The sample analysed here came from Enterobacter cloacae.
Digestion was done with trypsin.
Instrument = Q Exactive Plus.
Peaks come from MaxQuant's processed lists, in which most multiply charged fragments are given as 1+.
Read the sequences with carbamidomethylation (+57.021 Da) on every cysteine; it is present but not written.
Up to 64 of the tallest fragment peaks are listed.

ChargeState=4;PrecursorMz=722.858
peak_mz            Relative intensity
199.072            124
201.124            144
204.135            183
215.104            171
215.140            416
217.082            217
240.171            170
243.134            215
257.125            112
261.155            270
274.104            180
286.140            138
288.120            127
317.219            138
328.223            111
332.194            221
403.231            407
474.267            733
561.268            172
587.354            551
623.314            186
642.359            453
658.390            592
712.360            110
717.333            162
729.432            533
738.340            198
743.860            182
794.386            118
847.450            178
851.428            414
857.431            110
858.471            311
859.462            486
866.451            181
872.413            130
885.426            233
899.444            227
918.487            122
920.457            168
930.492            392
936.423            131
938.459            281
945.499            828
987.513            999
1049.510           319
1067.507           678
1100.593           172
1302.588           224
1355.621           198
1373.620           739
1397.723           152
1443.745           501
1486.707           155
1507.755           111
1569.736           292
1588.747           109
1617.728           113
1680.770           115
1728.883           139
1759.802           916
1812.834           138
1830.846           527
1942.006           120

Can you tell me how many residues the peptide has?
Residues: 28.

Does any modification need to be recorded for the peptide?
Yes, list oxidation on M4.

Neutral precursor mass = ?
From (m/z − 1.00728) × 4 we get 2887.403 Da.

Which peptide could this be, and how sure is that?
TLLM(+15.99)DEQNHGFALTGDALSEAAIAAANK
Est. probability: 99%

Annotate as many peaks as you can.
261.155 is y2, 332.194 is y3, 403.231 is y4, 474.267 is y5, 587.354 is y6, 658.390 is y7, 729.432 is y8, 858.471 is y9, 945.499 is y10, 215.140 is b2, 328.223 is b3, 1302.588 is b11, 1373.620 is b12, 1486.707 is b13, 743.860 is b13(2+), 794.386 is b14(2+), 1759.802 is b16, 1830.846 is b17, 1355.621 is b12-H2O, 1569.736 is b14-H2O, 1812.834 is b17-H2O, 199.072 is internal-SE-H2O, 201.124 is internal-LS, 217.082 is internal-SE, 257.125 is internal-AAN, 274.104 is internal-TGD, 288.120 is internal-SEA